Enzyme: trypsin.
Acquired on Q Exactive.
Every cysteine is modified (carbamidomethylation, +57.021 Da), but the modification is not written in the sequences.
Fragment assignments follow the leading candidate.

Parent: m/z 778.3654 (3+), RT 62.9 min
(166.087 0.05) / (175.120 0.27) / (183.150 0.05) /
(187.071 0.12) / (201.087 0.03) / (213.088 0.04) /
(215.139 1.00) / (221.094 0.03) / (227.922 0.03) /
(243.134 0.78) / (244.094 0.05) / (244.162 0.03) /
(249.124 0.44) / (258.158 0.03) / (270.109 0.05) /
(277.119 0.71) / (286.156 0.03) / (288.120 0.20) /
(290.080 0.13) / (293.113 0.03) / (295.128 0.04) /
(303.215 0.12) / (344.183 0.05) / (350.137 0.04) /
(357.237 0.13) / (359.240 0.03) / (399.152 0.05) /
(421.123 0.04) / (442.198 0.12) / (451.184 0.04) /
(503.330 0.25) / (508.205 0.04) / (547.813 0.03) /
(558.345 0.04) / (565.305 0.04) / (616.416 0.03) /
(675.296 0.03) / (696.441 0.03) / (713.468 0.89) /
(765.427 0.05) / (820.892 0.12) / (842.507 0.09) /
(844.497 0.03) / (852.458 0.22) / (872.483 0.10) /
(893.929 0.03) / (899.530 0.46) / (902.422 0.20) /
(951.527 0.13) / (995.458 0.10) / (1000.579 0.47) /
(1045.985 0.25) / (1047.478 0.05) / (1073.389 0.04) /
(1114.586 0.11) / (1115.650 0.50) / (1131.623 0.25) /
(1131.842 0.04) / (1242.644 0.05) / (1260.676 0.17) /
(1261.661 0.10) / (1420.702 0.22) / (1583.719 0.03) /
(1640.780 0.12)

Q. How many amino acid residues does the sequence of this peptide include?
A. Residue count: 20.

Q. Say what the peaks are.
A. 175.12 is y1 | 187.07 is int(GE) | 215.14 is a2 | 221.09 is int(YG) | 243.13 is b2 | 270.11 is int(ETG-H2O) | 288.12 is int(ETG) | 290.08 is int(CE) | 293.11 is int(EY) | 303.22 is y2 | 344.18 is b3 | 350.14 is int(GEY) | 357.24 is y6²⁺ | 421.12 is int(CEM) | 451.18 is int(TGEY) | 503.33 is y4 | 616.42 is y5 | 675.30 is b6-H2O | 696.44 is y6-NH3 | 713.47 is y6 | 820.89 is y14²⁺ | 842.51 is y7 | 899.53 is y8 | 902.42 is y15²⁺ | 995.46 is y17²⁺ | 1000.58 is y9 | 1045.99 is y18²⁺ | 1114.59 is y10-NH3 | 1131.62 is y10 | 1242.64 is y11-H2O | 1260.68 is y11 | 1420.70 is y12 | 1640.78 is y14

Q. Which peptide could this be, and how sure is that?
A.
1. IETGEYGYCEMTGEPISLKR	confident, 99%

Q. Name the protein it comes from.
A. RNA polymerase-binding transcription factor DksA (dksA, A1AZG5), residues 94 to 113.

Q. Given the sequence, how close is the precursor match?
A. theoretical_mz=778.3645; error=+1.2 ppm.

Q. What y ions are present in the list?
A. y1, y2, y4, y5, y6, y7, y8, y9, y10, y11, y12, y14, y15, y17 and y18.

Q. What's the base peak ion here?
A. Ion: a2. m/z: 215.139. Corresponds to the first 2 residues (IE), charge 1+, minus CO.